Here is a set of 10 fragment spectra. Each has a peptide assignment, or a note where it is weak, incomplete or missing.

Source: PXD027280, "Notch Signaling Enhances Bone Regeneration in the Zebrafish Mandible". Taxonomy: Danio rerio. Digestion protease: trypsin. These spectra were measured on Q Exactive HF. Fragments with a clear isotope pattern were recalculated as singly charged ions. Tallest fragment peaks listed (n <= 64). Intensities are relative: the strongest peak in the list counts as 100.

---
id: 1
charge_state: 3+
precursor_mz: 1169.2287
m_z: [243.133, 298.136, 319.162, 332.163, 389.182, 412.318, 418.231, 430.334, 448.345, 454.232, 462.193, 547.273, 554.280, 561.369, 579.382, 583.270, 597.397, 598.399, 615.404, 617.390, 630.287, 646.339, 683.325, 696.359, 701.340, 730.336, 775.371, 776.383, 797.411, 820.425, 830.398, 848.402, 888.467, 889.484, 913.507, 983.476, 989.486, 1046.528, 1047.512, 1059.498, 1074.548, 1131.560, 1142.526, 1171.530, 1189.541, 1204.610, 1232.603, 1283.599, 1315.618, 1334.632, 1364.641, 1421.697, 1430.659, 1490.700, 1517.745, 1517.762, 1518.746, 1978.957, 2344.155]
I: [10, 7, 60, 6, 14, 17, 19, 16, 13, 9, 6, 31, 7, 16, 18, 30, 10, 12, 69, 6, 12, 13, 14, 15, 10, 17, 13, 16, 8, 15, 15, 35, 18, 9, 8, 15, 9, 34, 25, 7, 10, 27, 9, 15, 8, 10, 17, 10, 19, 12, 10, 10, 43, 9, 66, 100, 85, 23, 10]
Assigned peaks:
- 319.162: y3
- 418.231: y4
- 454.232: internal PNEL
- 547.273: y5
- 554.280: b5-H2O
- 583.270: internal PNELE
- 630.287: internal PSTTGW
- 646.339: y6
- 683.325: b6-H2O
- 696.359: internal PNELEI
- 701.340: b6
- 775.371: y7
- 830.398: b7-H2O
- 848.402: b7
- 888.467: y8
- 1059.498: b9
- 1074.548: y9
- 1131.560: y10
- 1171.530: b10-NH3
- 1232.603: y11
- 1283.599: b11-H2O
- 1430.659: b12
- 1517.745: y14
- 1518.746: y14 13C
Peptide candidates:
1. TLLEDEFPNELEITGEGTPSTTGWLEVEVN(deam)GK: high
Molecular formula: C154H237N35O58
Theoretical neutral mass: 3504.6672 Da
Explained intensity: 49%

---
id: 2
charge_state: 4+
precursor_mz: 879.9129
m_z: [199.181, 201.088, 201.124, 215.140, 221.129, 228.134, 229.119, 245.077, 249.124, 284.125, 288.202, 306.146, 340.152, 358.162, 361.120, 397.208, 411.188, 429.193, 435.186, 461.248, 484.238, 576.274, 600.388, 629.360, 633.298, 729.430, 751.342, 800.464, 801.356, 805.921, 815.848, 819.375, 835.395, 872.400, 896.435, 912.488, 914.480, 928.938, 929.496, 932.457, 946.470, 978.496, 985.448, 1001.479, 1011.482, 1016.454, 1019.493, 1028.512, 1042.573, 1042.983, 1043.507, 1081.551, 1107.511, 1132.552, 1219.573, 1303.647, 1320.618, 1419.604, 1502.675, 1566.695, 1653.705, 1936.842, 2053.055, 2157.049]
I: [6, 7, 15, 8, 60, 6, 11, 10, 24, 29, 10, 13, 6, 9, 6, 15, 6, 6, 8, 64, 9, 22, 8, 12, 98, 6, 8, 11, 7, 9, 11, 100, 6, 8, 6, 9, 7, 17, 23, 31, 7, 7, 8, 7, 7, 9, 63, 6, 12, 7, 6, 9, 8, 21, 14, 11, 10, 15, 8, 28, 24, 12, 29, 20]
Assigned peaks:
- 201.124: internal SL
- 221.129: a2
- 249.124: b2
- 284.125: internal GEP
- 306.146: b3
- 397.208: internal PGEL
- 435.186: b4
- 461.248: y5
- 576.274: y6
- 633.298: y7
- 801.356: y8-H2O
- 819.375: y8
- 932.457: y9
- 1001.479: y10-H2O
- 1016.454: b19-H2O++
- 1019.493: y10
- 1303.647: y13-NH3
- 1419.604: b13
- 1566.695: b14
- 1653.705: b15
- 1936.842: b18
Peptide candidates:
1. TFGEPSGSHQEYVFSPGELFTSLSLWGN(deam)GAGTR: high
Molecular formula: C158H226N40O52
Theoretical neutral mass: 3515.6270 Da
Explained intensity: 61%

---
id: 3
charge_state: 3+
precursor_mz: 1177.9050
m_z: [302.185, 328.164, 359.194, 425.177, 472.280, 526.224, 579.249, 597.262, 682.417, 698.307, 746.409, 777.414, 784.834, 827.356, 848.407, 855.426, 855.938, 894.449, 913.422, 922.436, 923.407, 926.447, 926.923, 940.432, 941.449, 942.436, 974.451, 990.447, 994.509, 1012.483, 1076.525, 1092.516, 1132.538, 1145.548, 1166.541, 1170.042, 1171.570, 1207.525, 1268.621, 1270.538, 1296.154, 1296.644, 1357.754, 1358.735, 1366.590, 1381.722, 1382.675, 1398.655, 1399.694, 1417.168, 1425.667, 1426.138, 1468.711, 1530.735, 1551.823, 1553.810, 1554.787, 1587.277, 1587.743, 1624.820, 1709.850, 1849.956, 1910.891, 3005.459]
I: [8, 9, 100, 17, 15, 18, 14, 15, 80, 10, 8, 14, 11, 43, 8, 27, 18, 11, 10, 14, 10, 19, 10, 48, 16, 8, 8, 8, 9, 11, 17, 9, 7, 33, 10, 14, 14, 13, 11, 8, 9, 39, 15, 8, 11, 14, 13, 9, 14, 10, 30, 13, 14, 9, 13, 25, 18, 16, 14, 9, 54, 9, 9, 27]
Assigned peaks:
- 359.194: y3
- 425.177: b4
- 472.280: y4
- 526.224: b5
- 579.249: b6-H2O
- 597.262: b6
- 682.417: y6
- 698.307: b7
- 827.356: b8
- 922.436: b9-H2O
- 940.432: b9
- 994.509: y18++
- 1132.538: b21++
- 1268.621: y11
- 1296.644: y23++
- 1381.722: y12
- 1425.667: b26++
- 1530.735: b28++
- 1551.823: y14
- 1587.277: b29++
Peptide candidates:
1. AESHTATEIPAEFC(cam)HGIQ(deam)GILNLDEDPILPDK: moderate

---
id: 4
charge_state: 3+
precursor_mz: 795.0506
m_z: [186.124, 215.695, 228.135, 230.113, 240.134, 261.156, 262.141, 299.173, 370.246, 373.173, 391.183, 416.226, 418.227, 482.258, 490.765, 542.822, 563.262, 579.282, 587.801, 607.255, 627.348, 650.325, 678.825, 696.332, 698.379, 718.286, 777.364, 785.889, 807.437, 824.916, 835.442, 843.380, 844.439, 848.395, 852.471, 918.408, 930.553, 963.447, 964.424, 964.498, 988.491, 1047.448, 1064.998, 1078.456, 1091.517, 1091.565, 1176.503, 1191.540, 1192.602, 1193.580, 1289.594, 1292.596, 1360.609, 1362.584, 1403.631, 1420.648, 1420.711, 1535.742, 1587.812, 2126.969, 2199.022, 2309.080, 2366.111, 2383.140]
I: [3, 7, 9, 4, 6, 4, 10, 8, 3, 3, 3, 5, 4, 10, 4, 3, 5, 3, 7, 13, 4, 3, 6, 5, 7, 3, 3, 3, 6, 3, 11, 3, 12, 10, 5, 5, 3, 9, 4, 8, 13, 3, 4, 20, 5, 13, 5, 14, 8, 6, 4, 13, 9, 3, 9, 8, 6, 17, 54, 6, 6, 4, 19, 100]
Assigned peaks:
- 240.134: b2-NH3
- 262.141: y2
- 370.246: b3
- 373.173: y3-H2O
- 391.183: y3
- 418.227: b7++
- 482.258: b8++
- 587.801: b10-H2O++
- 607.255: y5
- 627.348: b5
- 698.379: b6
- 718.286: y6-NH3
- 824.916: b14++
- 835.442: b7
- 843.380: y14++
- 848.395: y7
- 988.491: b17-NH3++
- 1078.456: y9
- 1091.565: b9
- 1191.540: y10
- 1192.602: b10
- 1292.596: y11
- 1403.631: y12-NH3
- 1420.648: y12
- 1420.711: b12
- 1535.742: b13
- 2126.969: y18
- 2383.140: precursor
Peptide candidates:
1. K(cam)ALQEAHQQTLDDLQSEEDK: moderate
2. (cam)-KALQEAHQQTLDDLQSEEDK: very low
The fragments leave the site open.

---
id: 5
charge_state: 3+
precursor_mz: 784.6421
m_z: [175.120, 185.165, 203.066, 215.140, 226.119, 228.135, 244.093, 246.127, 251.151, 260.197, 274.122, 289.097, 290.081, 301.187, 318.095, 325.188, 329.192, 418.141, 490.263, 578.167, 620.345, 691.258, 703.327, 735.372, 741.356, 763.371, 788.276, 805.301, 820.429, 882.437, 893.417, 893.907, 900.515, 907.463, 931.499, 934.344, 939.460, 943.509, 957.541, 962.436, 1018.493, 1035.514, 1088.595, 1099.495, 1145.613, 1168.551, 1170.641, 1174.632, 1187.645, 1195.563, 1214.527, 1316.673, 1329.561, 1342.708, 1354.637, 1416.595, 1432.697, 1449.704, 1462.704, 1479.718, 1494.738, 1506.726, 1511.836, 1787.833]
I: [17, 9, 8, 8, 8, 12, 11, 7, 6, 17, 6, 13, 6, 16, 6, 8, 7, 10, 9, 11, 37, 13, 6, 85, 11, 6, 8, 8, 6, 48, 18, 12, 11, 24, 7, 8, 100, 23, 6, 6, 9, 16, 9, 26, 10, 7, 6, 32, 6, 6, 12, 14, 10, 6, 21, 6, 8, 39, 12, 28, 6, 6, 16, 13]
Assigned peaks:
- 203.066: internal SD
- 228.135: internal LN
- 244.093: internal NE
- 246.127: internal C(cam)L-CO
- 260.197: y2
- 274.122: internal C(cam)L
- 289.097: b3
- 290.081: internal C(cam)E
- 318.095: internal SDD
- 418.141: b4
- 578.167: b5
- 620.345: y5
- 691.258: b6
- 735.372: y6
- 788.276: b7-NH3
- 805.301: b7
- 882.437: y7
- 934.344: b8
- 939.460: y8
- 1099.495: y9
- 1214.527: y10
- 1329.561: y11
- 1416.595: y12
Peptide candidates:
1. AGC(cam)EC(cam)LNESDDC(cam)GFDSC(cam)LIK at M+2: very high
Molecular formula: C92H144N26O38S4
Theoretical neutral mass: 2348.9018 Da
Explained intensity: 49%

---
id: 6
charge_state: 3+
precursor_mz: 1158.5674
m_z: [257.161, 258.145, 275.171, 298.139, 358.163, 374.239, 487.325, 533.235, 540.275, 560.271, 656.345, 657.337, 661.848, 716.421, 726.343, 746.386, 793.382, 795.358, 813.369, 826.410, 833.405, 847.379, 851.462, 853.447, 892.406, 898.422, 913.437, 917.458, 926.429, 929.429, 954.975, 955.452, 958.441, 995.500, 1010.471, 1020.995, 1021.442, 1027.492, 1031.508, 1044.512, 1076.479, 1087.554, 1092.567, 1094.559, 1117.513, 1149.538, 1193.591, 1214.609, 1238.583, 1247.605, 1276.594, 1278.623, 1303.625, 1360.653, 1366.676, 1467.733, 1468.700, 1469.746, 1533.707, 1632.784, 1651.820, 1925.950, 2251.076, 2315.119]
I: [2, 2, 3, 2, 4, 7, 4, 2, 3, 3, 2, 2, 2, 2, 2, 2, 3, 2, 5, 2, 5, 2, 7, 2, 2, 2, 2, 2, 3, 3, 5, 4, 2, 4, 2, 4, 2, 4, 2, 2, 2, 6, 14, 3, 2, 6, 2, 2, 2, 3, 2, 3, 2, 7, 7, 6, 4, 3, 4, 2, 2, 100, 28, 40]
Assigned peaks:
- 257.161: y2-H2O
- 258.145: y2-NH3
- 275.171: y2
- 358.163: b3
- 374.239: y3
- 487.325: y4
- 560.271: internal PPTYT
- 726.343: b7-H2O
- 813.369: b8-H2O
- 851.462: y7
- 926.429: b9-H2O
- 954.975: y17-NH3++
- 1020.995: y18++
- 1027.492: b10-H2O
- 1366.676: y12
- 1467.733: y13
- 1925.950: y17
Peptide candidates:
1. IDEVSAESITLSWDPPTYTGGC(cam)QISNYIVQK at M+2: high
Molecular formula: C153H235N37O53S
Theoretical neutral mass: 3470.6552 Da
Explained intensity: 46%

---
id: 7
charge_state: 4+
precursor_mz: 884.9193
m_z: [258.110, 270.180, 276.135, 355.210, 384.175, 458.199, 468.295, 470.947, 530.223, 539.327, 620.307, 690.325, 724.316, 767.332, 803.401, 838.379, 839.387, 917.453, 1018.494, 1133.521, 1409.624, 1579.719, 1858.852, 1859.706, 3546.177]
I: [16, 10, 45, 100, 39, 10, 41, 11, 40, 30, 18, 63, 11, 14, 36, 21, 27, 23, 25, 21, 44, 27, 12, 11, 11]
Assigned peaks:
- 258.110: internal QE
- 270.180: internal LVG
- 276.135: b2
- 355.210: y3
- 468.295: y4
- 539.327: y5
- 620.307: b6
- 690.325: y6
- 767.332: b7
- 803.401: y7
- 838.379: b8
- 917.453: y8
- 1018.494: y9
- 1133.521: y10
- 1409.624: y12
- 1579.719: y14
- 1858.852: b17
Peptide candidates:
1. FQSSAVM(ox)ALQESSEAYLVGLFEDTNLC(triox)AIHAK: low

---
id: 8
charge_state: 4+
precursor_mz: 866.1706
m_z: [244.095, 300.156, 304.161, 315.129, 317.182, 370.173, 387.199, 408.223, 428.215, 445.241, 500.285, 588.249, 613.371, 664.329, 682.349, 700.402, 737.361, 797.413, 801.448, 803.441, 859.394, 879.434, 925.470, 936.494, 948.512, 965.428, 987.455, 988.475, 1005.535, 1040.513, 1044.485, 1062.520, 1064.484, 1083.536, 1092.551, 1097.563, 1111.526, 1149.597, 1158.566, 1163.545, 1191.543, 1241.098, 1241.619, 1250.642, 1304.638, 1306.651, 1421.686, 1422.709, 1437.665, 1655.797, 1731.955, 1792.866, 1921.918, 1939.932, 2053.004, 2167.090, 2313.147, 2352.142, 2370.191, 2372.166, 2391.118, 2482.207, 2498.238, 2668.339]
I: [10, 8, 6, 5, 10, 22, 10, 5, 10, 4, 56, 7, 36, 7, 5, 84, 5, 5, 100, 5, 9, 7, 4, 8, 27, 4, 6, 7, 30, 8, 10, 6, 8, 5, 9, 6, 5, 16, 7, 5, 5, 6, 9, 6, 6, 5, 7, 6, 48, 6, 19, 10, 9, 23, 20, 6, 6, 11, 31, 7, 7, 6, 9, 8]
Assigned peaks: nothing assigned
Peptide candidates: none found

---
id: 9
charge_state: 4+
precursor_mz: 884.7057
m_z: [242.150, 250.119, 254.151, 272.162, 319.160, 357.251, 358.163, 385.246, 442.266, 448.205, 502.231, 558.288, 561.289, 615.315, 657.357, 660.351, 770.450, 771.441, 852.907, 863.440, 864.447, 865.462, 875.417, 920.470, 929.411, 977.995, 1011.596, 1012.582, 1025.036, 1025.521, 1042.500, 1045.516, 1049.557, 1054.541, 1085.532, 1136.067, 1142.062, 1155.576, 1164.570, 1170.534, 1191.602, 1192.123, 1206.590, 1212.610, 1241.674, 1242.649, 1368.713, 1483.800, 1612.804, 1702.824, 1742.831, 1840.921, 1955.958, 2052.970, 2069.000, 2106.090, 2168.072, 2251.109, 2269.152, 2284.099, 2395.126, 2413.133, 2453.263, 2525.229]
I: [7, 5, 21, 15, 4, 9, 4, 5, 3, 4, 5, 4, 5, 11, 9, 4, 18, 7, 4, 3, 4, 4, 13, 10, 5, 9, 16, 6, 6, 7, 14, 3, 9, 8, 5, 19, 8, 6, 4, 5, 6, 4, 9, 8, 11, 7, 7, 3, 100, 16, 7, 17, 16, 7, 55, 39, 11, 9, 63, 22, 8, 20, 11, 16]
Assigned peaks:
- 358.163: internal IED
- 442.266: b9++
- 558.288: b6
- 657.357: b7
- 770.450: b8
- 863.440: y14++
- 920.470: y15++
- 977.995: y16++
- 1011.596: b10
- 1142.062: y19++
- 1612.804: y13
- 2069.000: y17
- 2168.072: y18
- 2395.126: y20-NH3
- 2525.229: y21
Peptide candidates:
1. KTGN(deam)GVVILQIEDVNDNIPVIQRPDLNMC(cam)NR: moderate

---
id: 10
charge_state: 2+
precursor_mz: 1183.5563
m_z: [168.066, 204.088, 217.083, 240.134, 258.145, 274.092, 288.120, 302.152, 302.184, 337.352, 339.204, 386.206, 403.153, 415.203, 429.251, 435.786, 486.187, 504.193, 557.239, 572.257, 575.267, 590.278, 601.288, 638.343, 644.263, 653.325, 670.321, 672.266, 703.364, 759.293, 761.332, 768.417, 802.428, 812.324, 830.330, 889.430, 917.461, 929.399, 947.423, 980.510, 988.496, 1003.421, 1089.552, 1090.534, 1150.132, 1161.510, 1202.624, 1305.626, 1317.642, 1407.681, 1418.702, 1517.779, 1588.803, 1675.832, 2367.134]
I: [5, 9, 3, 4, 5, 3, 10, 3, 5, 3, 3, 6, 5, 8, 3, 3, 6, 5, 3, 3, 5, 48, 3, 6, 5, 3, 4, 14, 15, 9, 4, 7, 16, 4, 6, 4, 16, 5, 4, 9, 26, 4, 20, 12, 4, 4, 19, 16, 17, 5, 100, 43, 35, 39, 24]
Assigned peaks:
- 217.083: b2
- 258.145: y2-H2O
- 288.120: internal TGE
- 386.206: y3-H2O
- 403.153: b4
- 486.187: b5-H2O
- 504.193: b5
- 572.257: y5-H2O
- 590.278: y5
- 672.266: b6-H2O
- 703.364: y6
- 759.293: b7-H2O
- 802.428: y7
- 830.330: b8-H2O
- 917.461: y8
- 929.399: b9-H2O
- 947.423: b9
- 988.496: y9
- 1089.552: y10
- 1202.624: y11
- 1317.642: y12
- 1418.702: y13
- 1517.779: y14
- 1588.803: y15
- 1675.832: y16
Peptide candidates:
1. DTGETWSAVTDLTADVIGEQEK at M+1: very high
Molecular formula: C100H157N25O41
Theoretical neutral mass: 2364.0969 Da
Explained intensity: 73%